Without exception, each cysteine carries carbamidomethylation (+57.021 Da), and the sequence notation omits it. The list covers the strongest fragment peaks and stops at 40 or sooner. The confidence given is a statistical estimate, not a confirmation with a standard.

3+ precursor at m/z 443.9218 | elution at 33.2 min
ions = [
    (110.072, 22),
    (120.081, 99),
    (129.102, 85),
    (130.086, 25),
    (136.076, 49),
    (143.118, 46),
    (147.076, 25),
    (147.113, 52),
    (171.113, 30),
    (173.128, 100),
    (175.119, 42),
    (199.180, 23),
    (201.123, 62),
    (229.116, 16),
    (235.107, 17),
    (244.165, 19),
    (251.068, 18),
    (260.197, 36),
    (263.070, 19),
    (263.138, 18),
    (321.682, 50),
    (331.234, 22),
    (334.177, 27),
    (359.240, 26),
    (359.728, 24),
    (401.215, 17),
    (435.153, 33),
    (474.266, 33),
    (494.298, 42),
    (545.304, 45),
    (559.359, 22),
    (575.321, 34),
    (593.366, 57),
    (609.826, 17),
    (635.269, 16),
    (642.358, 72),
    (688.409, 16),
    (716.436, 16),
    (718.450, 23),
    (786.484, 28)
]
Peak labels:
175.119	y1+ +R
359.240	y3+ +LA
474.266	y4+ +D
545.304	y5+ +A
642.358	y6+ +P
321.682	y6++
575.321	b5+
688.409	b6+ +L
120.081	immonium F
Best match: KFEVALPADLAR (confidence 99%)
Formula: C61H100N16O17
Calculated mass: 1328.7452 Da
Mass error: -1.3 ppm
Explained intensity: 29%
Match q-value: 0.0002
Neutral mass: 1328.744 Da
Looks chimeric with: TVTAM(ox)DVVYALK, charge 3, m/z 442.90; its peaks: y1+ 147.113, b2+ 201.123, y2+ 260.197, y3+ 331.234, y4+ 494.298, y5+ 593.366, b6+ 635.269

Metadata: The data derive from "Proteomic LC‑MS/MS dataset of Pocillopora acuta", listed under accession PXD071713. Derived from Pocillopora acuta. The study asks which coral proteins change at the onset of metamorphosis, from swimming planula to the metamorphosis-committed settler (stage 4). Pools of larvae from distinct brooding Pocillopora acuta parent colonies were sampled at both stages to consider maternal carry-over effects. Sample conditions: material: whole larvae (pool of 10); time: planula larva. The digest was prepared with trypsin. Measured on Q Exactive HF (HCD).